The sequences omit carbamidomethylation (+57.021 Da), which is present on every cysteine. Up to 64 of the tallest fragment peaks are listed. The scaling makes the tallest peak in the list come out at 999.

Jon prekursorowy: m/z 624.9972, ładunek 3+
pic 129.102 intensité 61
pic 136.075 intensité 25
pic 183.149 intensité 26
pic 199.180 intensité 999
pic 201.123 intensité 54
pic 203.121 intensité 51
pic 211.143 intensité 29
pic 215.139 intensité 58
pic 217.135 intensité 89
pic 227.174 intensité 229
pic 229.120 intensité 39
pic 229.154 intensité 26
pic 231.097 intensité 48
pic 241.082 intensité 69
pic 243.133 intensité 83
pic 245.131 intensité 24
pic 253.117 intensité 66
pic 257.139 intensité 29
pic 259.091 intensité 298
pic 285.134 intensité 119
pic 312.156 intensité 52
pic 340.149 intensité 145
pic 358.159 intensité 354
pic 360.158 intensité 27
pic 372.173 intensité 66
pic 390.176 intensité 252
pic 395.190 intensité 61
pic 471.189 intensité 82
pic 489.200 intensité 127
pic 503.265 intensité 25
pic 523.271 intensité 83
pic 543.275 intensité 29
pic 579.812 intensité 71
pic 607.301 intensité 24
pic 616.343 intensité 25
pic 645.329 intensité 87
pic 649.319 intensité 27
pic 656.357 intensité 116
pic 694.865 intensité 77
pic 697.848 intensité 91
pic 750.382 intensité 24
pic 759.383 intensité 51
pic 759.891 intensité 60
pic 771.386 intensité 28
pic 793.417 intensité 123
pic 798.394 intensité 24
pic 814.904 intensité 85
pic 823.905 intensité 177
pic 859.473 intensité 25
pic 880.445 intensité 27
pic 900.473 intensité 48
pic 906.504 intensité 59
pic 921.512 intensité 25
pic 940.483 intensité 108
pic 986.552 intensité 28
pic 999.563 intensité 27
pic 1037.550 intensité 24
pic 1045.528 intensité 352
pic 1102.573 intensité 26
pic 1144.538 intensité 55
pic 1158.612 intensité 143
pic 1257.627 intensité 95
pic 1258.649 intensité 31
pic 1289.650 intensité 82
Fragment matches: 253.12 is y2, 390.18 is y3, 503.27 is y4, 616.34 is y5, 1045.53 is y9, 523.27 is y9^2, 1158.61 is y10, 579.81 is y10^2, 1289.65 is y11, 645.33 is y11^2, 694.87 is y12^2, 759.38 is y13^2, 823.91 is y14^2, 880.45 is y15^2, 227.17 is b2, 1257.63 is b11, 750.38 is y13-H2O^2, 814.90 is y14-H2O^2, 199.18 is a2, 201.12 is internal EV-CO, 215.14 is internal IE-CO, 217.14 is internal MI-CO, 229.12 is internal EV, 231.10 is internal EE-CO, 241.08 is internal EE-H2O, 243.13 is internal IE, 245.13 is internal MI, 257.14 is internal HF-CO, 259.09 is internal EE, 285.13 is internal HF, 340.15 is internal EEV-H2O, 358.16 is internal EEV, 360.16 is internal EVM, 372.17 is internal IEE, 489.20 is internal EEVM, 759.89 is y13^2 13C
Candidates: {"LIEEVMIGEDKLIHFS": "99%"}
Mods: none
Molecular formula: C85H137N19O26S
Backbone bonds with an ion: 11 of 15
Species: Homo sapiens
Observed mass: 1871.970 Da
Order not fixed by the main ion series: G8-K11, F15-S16

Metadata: Sample organism: Homo sapiens. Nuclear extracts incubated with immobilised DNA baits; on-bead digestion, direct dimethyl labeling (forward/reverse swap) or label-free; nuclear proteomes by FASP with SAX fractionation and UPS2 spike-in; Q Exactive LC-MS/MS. Conditions of this sample: strain: K562; treatment: none (nuclear proteome); extract: nuclear extract, FASP digest; method: label-free, UPS2 spike-in. Fragmentation by HCD.